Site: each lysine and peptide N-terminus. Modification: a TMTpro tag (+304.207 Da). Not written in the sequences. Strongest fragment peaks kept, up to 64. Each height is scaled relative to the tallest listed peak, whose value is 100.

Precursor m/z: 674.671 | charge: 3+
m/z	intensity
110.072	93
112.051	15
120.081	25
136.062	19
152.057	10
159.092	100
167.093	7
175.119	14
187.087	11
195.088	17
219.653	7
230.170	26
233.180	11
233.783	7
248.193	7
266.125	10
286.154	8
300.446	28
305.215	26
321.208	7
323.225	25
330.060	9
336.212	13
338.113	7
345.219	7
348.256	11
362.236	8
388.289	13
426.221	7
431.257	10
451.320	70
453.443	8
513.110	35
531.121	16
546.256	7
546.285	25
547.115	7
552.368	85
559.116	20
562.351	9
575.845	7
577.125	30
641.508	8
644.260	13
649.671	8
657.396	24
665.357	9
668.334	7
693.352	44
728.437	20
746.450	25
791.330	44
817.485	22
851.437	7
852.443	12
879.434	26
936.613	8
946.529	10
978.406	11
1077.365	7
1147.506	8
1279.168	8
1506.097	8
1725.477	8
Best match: GS[Phospho]DFWVEAGHTK
Reliability: secure, 99%
Could also be: none found
Modified residues: phosphorylation on S2
Formula: C76[13C]14H135N18[15N]4O28P
Calculated monoisotopic mass: 2020.9905 Da
Intensity explained: 58%
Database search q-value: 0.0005
Order not shown by the fragments: S2-D3, W5-V6
Ion assignments:
- 110.072: immonium H
- 120.081: immonium F
- 159.092: immonium W
- 167.093: internal-GH-28
- 195.088: internal-GH
- 266.125: internal-AGH
- 286.154: internal-WV
- 305.215: cleaved tag
- 336.212: y3-18^2
- 345.219: y3^2
- 362.236: b1
- 431.257: b2-98
- 451.320: y1
- 546.285: b3-98
- 552.368: y2
- 644.260: b3
- 693.352: b4-98
- 728.437: y4-18
- 746.450: y4
- 791.330: b4
- 817.485: y5
- 879.434: b5-98
- 946.529: y6

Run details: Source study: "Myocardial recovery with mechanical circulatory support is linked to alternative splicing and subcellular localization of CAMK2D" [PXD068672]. Sample species: Homo sapiens. The sample: material: left ventricular myocardium. Proteolysis: trypsin. Source instrument: Q Exactive HF-X. Charge deconvolution was applied to those fragments whose charge was readable.